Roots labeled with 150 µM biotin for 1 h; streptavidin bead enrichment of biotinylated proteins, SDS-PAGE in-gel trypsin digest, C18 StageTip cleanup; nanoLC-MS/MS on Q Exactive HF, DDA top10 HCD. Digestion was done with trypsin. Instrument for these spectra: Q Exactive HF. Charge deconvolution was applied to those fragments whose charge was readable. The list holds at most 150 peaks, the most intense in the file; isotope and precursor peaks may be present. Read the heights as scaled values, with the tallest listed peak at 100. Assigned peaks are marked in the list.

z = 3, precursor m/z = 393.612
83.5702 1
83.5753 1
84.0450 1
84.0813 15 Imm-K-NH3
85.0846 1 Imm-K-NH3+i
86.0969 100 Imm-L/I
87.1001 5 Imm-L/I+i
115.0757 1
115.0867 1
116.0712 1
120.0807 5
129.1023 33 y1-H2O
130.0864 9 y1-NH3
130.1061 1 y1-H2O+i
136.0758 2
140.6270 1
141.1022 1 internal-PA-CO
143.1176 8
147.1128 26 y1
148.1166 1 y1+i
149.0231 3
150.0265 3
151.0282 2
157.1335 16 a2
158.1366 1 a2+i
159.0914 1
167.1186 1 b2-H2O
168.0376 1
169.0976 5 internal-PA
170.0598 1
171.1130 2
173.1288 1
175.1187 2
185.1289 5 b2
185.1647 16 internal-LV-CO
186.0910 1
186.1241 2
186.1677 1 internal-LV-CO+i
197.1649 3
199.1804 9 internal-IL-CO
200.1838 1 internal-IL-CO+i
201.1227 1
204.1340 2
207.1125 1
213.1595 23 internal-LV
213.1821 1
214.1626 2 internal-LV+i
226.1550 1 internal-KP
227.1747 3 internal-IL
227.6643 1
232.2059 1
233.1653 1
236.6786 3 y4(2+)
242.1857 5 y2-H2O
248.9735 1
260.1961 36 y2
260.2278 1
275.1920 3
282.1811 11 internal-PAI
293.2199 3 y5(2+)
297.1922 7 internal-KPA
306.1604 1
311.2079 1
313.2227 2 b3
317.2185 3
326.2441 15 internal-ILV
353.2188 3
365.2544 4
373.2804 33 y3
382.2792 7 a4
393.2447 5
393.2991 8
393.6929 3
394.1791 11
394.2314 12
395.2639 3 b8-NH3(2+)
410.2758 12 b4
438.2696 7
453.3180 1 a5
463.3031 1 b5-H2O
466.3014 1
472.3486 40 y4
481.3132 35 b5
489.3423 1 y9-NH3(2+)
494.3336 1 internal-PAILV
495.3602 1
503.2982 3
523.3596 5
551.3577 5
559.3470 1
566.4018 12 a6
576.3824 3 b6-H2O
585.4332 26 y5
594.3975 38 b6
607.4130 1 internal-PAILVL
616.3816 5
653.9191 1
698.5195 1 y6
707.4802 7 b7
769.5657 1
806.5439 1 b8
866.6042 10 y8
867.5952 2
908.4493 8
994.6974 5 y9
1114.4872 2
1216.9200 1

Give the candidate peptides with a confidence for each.
ALKPAILVLLK
Assignment confidence: secure

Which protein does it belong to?
Pseudouridine kinase (PUKI, Q94AT3), residues 218 to 228; the same sequence is also encoded elsewhere (other genes: 4).